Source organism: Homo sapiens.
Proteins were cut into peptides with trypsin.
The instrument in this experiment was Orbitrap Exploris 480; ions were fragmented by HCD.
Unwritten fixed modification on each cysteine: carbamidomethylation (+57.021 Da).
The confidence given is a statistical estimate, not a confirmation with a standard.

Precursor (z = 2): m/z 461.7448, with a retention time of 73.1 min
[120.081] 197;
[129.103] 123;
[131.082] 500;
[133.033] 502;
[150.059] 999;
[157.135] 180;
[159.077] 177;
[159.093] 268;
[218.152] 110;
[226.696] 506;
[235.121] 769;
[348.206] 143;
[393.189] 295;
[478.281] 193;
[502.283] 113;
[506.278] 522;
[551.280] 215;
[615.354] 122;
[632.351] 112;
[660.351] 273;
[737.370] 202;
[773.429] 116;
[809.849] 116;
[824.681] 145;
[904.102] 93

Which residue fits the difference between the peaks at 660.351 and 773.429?
Gap of 113.078 observed, consistent with residue mass 113.084 for leucine or isoleucine (L/I).

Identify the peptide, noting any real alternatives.
SAPHLPGLM
How sure: almost certain, 99%

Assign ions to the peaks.
- 150.059: y1
- 159.077: b2
- 393.189: b4
- 506.278: b5
- 660.351: b7
- 773.429: b8
- 131.082: a2
- 478.281: a5
- 632.351: a7
- 235.121: internal PH
- 348.206: internal PHL
- 502.283: internal PHLPG

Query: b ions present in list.
b2, b4, b5, b7 and b8.

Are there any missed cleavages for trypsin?
None.

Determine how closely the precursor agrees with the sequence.
Calculated m/z 461.7444 implies an error of +0.9 ppm.

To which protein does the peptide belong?
Proline-, glutamic acid- and leucine-rich protein 1 (PELP1, Q8IZL8), residues 62 to 70.